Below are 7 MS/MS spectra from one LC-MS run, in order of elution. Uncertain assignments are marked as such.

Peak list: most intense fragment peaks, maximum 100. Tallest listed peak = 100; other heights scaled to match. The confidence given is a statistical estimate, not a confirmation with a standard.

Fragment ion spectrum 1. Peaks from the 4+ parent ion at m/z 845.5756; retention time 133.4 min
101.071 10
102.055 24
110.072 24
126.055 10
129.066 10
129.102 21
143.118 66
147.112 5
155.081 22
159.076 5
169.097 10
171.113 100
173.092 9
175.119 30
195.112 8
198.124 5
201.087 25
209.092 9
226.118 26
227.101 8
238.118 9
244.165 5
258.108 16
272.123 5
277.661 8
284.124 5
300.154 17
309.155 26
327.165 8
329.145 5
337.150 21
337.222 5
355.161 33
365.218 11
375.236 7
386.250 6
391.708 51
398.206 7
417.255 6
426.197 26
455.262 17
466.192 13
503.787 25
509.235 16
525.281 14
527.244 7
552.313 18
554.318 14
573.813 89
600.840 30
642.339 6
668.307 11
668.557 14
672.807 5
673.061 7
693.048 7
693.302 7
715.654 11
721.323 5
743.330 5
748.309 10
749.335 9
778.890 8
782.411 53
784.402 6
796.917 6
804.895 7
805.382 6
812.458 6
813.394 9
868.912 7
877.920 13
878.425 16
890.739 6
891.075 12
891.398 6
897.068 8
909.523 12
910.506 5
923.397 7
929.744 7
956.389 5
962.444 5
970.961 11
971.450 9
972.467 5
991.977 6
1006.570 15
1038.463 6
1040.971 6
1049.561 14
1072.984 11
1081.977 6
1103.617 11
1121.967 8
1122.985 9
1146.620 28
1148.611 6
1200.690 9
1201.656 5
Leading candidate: VAEPGAEAT[+79.9663]S[+79.9663]S[+79.9663]TGEES[+79.9663]GSEHPPAVPMHNKR
Match confidence: 25%
Other contenders: VAEPGAEATS[+79.9663]S[+79.9663]T[+79.9663]GEES[+79.9663]GSEHPPAVPMHNKR 25%; VAEPGAEAT[+79.9663]S[+79.9663]ST[+79.9663]GEES[+79.9663]GSEHPPAVPMHNKR 15%; VAEPGAEAT[+79.9663]SS[+79.9663]T[+79.9663]GEES[+79.9663]GSEHPPAVPMHNKR 15%
Annotated peaks, taking the likeliest candidate: b2 = 171.113 | y10++ = 573.813 | a2 = 143.118 | y6 = 782.411 | y6++ = 391.708 | internal-AEPG = 355.161 | y1 = 175.119 | y10 = 1146.620 | internal-PGA = 226.118 | internal-PGAEA = 426.197 | Imm-E = 102.055 | Imm-H = 110.072 | b3 = 300.154 | internal-GAE = 258.108 | y16-H3PO4++ iso1 = 878.425 | y9 = 1049.561 | y9++ = 525.281 | y4 = 554.318 | y16-H3PO4++ = 877.920 | y18-H3PO4++ = 970.961 | internal-PPAV = 365.218 | y15-H3PO4++ = 813.394 | y4++ = 277.661 | y14++ = 778.890 | y3 = 417.255 | y11++ = 642.339 | internal-GAEA = 329.145 | internal-AEA = 272.123 | internal-EPG = 284.124

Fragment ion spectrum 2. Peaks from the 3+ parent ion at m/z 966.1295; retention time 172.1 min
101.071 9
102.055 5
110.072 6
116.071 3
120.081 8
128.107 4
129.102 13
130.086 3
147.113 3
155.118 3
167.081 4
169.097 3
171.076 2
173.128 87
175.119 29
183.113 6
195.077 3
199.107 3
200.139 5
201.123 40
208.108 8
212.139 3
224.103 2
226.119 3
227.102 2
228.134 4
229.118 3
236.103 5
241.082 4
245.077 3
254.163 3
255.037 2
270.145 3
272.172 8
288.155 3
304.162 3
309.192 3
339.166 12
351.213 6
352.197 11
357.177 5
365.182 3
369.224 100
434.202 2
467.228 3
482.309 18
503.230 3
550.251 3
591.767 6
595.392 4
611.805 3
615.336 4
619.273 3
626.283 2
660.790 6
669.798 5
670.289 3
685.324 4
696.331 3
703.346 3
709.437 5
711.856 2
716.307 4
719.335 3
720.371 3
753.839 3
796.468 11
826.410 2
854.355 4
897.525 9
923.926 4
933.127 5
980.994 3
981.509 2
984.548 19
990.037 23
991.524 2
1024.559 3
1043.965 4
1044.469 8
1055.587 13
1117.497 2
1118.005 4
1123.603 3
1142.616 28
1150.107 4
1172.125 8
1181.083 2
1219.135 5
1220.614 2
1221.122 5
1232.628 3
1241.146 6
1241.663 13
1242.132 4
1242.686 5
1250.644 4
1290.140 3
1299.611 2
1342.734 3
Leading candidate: TVSS[+79.9663]PPTS[+79.9663]PRPGSAATVSASTSNIIPPR isolated at M+1
Match confidence: 90%
Annotated peaks: y3 = 369.224 | a2 = 173.128 | b2 = 201.123 | y1 = 175.119 | y11 = 1142.616 | y20++ = 990.037 | y9 = 984.548 | y4 = 482.309 | y10 = 1055.587 | y7 = 796.468 | y3-NH3 = 352.197 | y2 = 272.172 | y24-H3PO4++ = 1172.125 | y3-H2O = 351.213 | b2-H2O = 183.113 | internal-NI-CO = 200.139 | y6 = 709.437 | y24++ = 1221.122 | b4-H3PO4 = 357.177 | p-H3PO4+++ = 933.127 | y5 = 595.392 | internal-NI = 228.134 | b3-H2O = 270.145 | y13 = 1342.734 | internal-PT = 199.107 | y2-H2O = 254.163 | y23-H3PO4++ = 1123.603 | b3 = 288.155 | internal-SS[+79.9663] = 255.037

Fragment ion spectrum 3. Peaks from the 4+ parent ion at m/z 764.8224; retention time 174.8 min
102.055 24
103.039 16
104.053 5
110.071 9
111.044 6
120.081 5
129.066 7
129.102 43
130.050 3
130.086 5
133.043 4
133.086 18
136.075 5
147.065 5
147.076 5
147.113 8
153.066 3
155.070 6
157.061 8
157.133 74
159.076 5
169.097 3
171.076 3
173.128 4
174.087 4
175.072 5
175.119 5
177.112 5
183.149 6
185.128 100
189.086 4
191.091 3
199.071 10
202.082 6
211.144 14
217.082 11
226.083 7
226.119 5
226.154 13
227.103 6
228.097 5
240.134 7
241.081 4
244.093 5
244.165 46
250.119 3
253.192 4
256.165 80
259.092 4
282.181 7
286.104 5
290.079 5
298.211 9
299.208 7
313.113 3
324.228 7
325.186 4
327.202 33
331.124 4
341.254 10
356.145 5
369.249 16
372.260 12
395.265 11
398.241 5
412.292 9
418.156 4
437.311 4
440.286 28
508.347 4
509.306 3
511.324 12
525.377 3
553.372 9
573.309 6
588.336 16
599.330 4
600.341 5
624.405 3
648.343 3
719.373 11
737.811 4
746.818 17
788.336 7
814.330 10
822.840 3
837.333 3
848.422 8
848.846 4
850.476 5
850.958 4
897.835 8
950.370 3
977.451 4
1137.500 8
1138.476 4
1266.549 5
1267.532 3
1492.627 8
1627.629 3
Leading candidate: LAALALAS[+79.9663]SENSSST[+79.9663]PEEC[+57.0215]EEMSEKPK isolated at M+1
Match confidence: 25%
Other contenders: LAALALASSENS[+79.9663]SST[+79.9663]PEEC[+57.0215]EEMSEKPK isolated at M+1 20%; LAALALASS[+79.9663]ENSSST[+79.9663]PEEC[+57.0215]EEMSEKPK isolated at M+1 20%; LAALALASSENSSS[+79.9663]T[+79.9663]PEEC[+57.0215]EEMSEKPK isolated at M+1 10%
Annotated peaks, taking the likeliest candidate: b2 = 185.128 | b3 = 256.165 | a2 = 157.133 | y2 = 244.165 | y1-H2O = 129.102 | internal-AALA = 327.202 | b5 = 440.286 | Imm-E = 102.055 | y12++ = 746.818 | b4 = 369.249 | y5 = 588.336 | y2-H2O = 226.154 | y3 = 372.260 | y6 = 719.373 | internal-SE = 217.082 | internal-SE-H2O = 199.071 | a4 = 341.254 | a5 = 412.292 | internal-LAL = 298.211 | b6 = 553.372 | y7 = 848.422 | y12 = 1492.627 | y1 = 147.113 | internal-SS-H2O = 157.061 | y9 = 1137.500 | y13-H3PO4++ = 788.336 | internal-EN-H2O = 226.083 | internal-NS = 202.082 | internal-PE = 227.103 | internal-SS = 175.072 | internal-SS-CO = 147.076 | Imm-M = 104.053 | internal-PEE = 356.145 | internal-EN = 244.093 | y1-NH3 = 130.086 | internal-EC[+57.0215] = 290.079 | y12-H2O++ = 737.811 | internal-EE-H2O = 241.081 | y8 = 977.451 | internal-SE-CO = 189.086 | internal-SEN = 331.124 | internal-EE = 259.092 | Imm-C(cam) = 133.043 | internal-SENS = 418.156 | internal-NS-CO = 174.087 | internal-SEN-H2O = 313.113 | y13++ = 837.333 | a6 = 525.377 | b7 = 624.405

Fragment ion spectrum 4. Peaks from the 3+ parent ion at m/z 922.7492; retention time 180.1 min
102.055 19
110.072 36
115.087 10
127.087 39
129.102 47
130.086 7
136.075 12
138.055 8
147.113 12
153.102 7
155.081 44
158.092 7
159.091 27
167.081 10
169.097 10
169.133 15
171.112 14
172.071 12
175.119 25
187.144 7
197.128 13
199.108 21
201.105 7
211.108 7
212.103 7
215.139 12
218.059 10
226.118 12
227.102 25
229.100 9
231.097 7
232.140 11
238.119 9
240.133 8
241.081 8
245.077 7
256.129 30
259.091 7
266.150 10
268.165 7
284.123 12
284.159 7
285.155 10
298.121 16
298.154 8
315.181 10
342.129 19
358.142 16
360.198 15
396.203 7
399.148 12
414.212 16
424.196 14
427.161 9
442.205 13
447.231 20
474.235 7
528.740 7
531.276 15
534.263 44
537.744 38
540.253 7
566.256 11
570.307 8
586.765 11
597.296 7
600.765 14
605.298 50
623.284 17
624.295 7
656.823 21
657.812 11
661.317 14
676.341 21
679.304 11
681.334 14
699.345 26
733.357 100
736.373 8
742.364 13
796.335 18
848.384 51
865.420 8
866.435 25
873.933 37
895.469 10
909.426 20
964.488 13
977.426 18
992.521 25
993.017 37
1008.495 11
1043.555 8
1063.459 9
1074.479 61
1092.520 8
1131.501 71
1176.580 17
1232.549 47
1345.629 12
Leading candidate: GPTWKEPVS[+79.9663]PMELTGPEDGAASSGAGR isolated at M+2
Match confidence: 99%
Annotated peaks: y9 = 733.357 | y13 = 1131.501 | y12 = 1074.479 | y10 = 848.384 | y7 = 605.298 | y14 = 1232.549 | b2 = 155.081 | y6 = 534.263 | a2 = 127.087 | y12++ = 537.744 | b3 = 256.129 | Imm-W = 159.091 | b6 = 699.345 | internal-EP = 227.102 | y1 = 175.119 | y8 = 676.341 | internal-PT = 199.108 | y5 = 447.231 | Imm-E = 102.055 | internal-PED = 342.129 | y11 = 977.426 | a4 = 414.212 | internal-PME = 358.142 | b10-H3PO4++ = 531.276 | y4 = 360.198 | internal-PV-CO = 169.133 | b4-H2O = 424.196 | b6-H2O = 681.334 | internal-PT-CO = 171.112 | b12-H3PO4++ = 661.317 | internal-PV = 197.128 | b9-H3PO4 = 964.488 | b4 = 442.205 | y15 = 1345.629 | internal-LT = 215.139 | internal-GPED = 399.148 | internal-GPE = 284.123 | y2 = 232.140 | y13++ = 566.256 | b8 = 895.469 | internal-WK = 315.181 | internal-PM = 229.100 | b3-H2O = 238.119 | b5 = 570.307 | internal-PM-CO = 201.105 | internal-ED = 245.077 | y1-NH3 = 158.092 | y12-H2O++ = 528.740 | internal-LT-CO = 187.144

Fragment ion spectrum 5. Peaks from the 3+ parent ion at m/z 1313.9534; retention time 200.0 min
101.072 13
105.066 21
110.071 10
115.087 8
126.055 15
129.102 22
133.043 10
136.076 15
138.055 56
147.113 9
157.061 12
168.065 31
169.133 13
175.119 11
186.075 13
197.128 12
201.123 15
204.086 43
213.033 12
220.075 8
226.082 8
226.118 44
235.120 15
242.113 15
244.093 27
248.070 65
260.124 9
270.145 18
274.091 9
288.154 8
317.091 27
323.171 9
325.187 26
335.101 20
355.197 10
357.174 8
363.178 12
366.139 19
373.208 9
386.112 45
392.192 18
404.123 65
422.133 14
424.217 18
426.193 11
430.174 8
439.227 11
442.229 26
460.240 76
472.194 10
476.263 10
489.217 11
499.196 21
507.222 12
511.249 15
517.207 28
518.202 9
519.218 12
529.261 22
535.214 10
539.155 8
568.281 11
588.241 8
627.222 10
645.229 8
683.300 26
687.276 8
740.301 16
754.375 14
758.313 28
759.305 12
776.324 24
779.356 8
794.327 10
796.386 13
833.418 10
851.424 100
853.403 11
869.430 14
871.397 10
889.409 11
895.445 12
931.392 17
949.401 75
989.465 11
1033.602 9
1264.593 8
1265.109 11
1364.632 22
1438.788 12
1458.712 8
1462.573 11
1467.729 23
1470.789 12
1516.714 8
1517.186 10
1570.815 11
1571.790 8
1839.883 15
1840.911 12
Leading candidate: SC[+57.0215]SSISTALPQVNEDLVSLPHQLPEASEPPQS[+79.9663]PSEK isolated at M+1
Match confidence: 90%
Annotated peaks: y8-H3PO4 = 851.424 | y4 = 460.240 | y8 = 949.401 | b2 = 248.070 | b4-H2O = 404.123 | b5-H2O = 517.207 | b3-H2O = 317.091 | y4-H2O = 442.229 | internal-PQVNED = 683.300 | internal-PQV = 325.187 | b8-H2O = 776.324 | y27-H3PO4++ = 1467.729 | y13-H3PO4 = 1364.632 | y1-H2O = 129.102 | y5-H3PO4 = 529.261 | b3 = 335.101 | internal-SSI-H2O = 270.145 | y8-H2O = 931.392 | internal-STA-H2O = 242.113 | y17-H3PO4 = 1839.883 | y7-H3PO4 = 754.375 | b4 = 422.133 | Imm-Q = 101.072 | internal-PHQ = 363.178 | a5 = 507.222 | internal-PQVN = 439.227 | b9-H2O = 889.409 | Imm-C(cam) = 133.043 | internal-LPHQ = 476.263 | Imm-H = 110.071 | b5 = 535.214 | b8 = 794.327 | internal-ISTA = 373.208 | internal-PPQ = 323.171 | internal-STA = 260.124 | y1 = 147.113 | internal-SSI = 288.154 | a2 = 220.075 | y27++ = 1516.714

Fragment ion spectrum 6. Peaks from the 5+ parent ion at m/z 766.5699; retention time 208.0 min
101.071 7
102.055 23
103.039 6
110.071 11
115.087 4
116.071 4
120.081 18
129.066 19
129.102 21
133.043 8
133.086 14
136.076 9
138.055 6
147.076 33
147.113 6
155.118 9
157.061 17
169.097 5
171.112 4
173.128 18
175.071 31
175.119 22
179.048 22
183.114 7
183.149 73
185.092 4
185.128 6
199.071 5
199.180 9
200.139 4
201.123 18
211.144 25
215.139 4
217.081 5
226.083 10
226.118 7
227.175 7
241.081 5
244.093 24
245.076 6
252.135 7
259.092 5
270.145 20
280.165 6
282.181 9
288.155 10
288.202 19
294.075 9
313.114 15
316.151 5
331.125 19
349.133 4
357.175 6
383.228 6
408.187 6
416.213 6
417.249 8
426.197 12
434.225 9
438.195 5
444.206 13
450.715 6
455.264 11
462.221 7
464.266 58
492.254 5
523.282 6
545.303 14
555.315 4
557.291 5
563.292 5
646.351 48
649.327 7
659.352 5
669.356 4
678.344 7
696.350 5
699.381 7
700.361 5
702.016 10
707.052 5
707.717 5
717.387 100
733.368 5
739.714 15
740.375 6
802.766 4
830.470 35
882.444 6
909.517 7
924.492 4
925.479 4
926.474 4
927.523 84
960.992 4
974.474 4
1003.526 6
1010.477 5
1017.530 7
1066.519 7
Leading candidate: SSSSLLAS[+79.9663]PGHIS[+79.9663]VKEPT[+79.9663]PSIASDISLPIATQELR
Match confidence: 20%
Other contenders: SSSSLLAS[+79.9663]PGHISVKEPT[+79.9663]PS[+79.9663]IASDISLPIATQELR 10%; SSSSLLASPGHIS[+79.9663]VKEPT[+79.9663]PS[+79.9663]IASDISLPIATQELR 10%; SSSSLLASPGHIS[+79.9663]VKEPT[+79.9663]PSIASDIS[+79.9663]LPIATQELR 10%
Annotated peaks, taking the likeliest candidate: y6 = 717.387 | y8 = 927.523 | internal-LP-CO = 183.149 | y8++ = 464.266 | y7 = 830.470 | a2 = 147.076 | b2 = 175.071 | internal-LP = 211.144 | b3-H2O = 244.093 | Imm-E = 102.055 | y1 = 175.119 | internal-SSL-H2O = 270.145 | y2 = 288.202 | b4-H2O = 331.125 | internal-SL-CO = 173.128 | internal-SL = 201.123 | b2-H2O = 157.061 | y4 = 545.303 | b5-H2O = 444.206 | Imm-H = 110.071 | y8-H2O++ = 455.264 | internal-SSL = 288.155 | internal-LL-CO = 199.180 | internal-PIA = 282.181 | a5 = 434.225 | y3 = 417.249 | y6-H2O = 699.381 | Imm-Q = 101.071 | internal-LL = 227.175 | b5 = 462.221 | internal-SL-H2O = 183.114 | y8-H2O = 909.517 | internal-PIAT = 383.228 | internal-LA = 185.128 | b6-H2O = 557.291 | y6-NH3 = 700.361 | internal-SDI = 316.151 | internal-PS = 185.092 | y10-H2O++ = 555.315 | b4 = 349.133

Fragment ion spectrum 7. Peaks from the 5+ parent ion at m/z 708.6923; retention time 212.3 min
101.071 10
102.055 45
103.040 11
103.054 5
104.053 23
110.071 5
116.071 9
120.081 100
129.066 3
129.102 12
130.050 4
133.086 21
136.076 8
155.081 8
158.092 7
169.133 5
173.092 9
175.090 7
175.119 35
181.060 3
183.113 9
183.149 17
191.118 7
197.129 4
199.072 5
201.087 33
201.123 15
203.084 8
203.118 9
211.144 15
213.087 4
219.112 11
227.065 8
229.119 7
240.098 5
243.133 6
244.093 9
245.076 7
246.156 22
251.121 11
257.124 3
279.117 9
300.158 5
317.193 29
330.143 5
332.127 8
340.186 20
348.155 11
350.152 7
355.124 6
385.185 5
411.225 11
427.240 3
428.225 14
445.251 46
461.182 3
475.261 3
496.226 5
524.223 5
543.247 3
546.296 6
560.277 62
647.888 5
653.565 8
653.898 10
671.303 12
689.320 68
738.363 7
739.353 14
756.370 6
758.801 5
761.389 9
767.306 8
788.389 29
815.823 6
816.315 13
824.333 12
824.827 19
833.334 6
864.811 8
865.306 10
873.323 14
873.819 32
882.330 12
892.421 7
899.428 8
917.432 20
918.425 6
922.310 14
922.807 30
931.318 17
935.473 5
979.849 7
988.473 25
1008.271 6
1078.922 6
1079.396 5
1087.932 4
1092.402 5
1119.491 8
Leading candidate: QQFHSKPVDS[+79.9663]DS[+79.9663]DDDPLEAFMAEVEDQAAR isolated at M+2
Match confidence: 95%
Annotated peaks: Imm-F = 120.081 | y6 = 689.320 | y5 = 560.277 | y4 = 445.251 | Imm-E = 102.055 | y1 = 175.119 | internal-EA = 201.087 | b15-NH3++ = 922.807 | y7 = 788.389 | y3 = 317.193 | y9 = 988.473 | Imm-M = 104.053 | y2 = 246.156 | internal-PLE = 340.186 | y8 = 917.432 | b15++ = 931.318 | internal-PL-CO = 183.149 | internal-EV-CO = 201.123 | internal-PL = 211.144 | y4-NH3 = 428.225 | b6-NH3 = 739.353 | b15-H2O++ = 922.310 | y6-H2O = 671.303 | b15-H3PO4++ = 882.330 | internal-EAF = 348.155 | internal-AF = 219.112 | internal-FM-CO = 251.121 | internal-PLEA = 411.225 | a1 = 101.071 | b16+++ iso1 = 653.898 | internal-EA-CO = 173.092 | internal-DQ = 244.093 | internal-FM = 279.117 | internal-MAE = 332.127 | internal-ED-H2O = 227.065 | b13-H3PO4++ = 767.306 | y8-H2O = 899.428 | b16+++ = 653.565 | internal-MA = 203.084 | internal-EV = 229.119 | internal-MA-CO = 175.090 | internal-AFM = 350.152 | internal-AF-CO = 191.118 | b16++ = 979.849 | b6-H2O = 738.363 | internal-ED = 245.076 | y1-NH3 = 158.092 | internal-LE = 243.133 | internal-PV-CO = 169.133 | internal-AEV = 300.158 | b2-NH3 = 240.098 | internal-EAF-H2O = 330.143 | Imm-H = 110.071 | b4-NH3 = 524.223 | b18-NH3++ = 1092.402 | b8-NH3 = 935.473 | internal-PV = 197.129 | internal-DP = 213.087 | y5-NH3 = 543.247 | b2 = 257.124 | y4-H2O = 427.240

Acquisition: Sample species: Homo sapiens. Cells lysed in guanidine HCl, trypsin digested, desalted on C18, phosphopeptides enriched by Fe3+-IMAC; nanoLC 3.5 h gradient on C18, Q Exactive Plus, data-dependent HCD, label-free. The protein sample was treated with trypsin for digestion. The mass spectrometer used was Q Exactive Plus, with HCD as the fragmentation method.